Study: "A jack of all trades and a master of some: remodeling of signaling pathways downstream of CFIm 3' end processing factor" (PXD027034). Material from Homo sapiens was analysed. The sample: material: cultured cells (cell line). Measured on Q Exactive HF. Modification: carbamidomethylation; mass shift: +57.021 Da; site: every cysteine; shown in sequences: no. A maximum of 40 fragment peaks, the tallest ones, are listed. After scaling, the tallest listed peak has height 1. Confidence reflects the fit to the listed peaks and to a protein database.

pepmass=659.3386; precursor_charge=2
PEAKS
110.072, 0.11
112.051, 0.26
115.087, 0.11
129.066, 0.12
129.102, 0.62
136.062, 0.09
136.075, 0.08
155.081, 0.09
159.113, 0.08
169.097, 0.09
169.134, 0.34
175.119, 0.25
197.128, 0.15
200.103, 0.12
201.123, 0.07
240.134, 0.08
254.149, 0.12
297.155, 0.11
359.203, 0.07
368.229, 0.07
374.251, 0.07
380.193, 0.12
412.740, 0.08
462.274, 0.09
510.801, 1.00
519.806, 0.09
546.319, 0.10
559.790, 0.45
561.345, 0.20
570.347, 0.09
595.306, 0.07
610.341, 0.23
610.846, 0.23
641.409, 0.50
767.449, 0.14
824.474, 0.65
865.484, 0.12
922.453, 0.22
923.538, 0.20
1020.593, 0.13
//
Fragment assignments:
y1: 175.119
y3: 374.251
y6: 641.409
y9: 922.453
y11++: 559.790
y12++: 595.306
b2: 129.066
b3: 200.103
b4: 297.155
y8-H3PO4: 767.449
y9-H3PO4: 824.474
y9-H3PO4++: 412.740
y10-H3PO4: 923.538
y10-H3PO4++: 462.274
y11-H3PO4: 1020.593
y11-H3PO4++: 510.801
y12-H3PO4++: 546.319
internal PG: 155.081
internal AP: 169.097
internal PV-CO: 169.134
internal PV: 197.128
internal PVG: 254.149
Candidate: AGAPVGGS[+79.9663]PGLAKR
Chance of being right: 99%
Modified residues: phosphorylation on S8 | Molecular formula: C53H93N18O19P | Calculated monoisotopic mass: 1316.6602 Da | Mass error: +1.9 ppm | Explained intensity: 65% | Backbone bonds with an ion: 7 of 13 | From protein: Helicase SRCAP (SRCAP, Q6ZRS2) | Protein's organism: Homo sapiens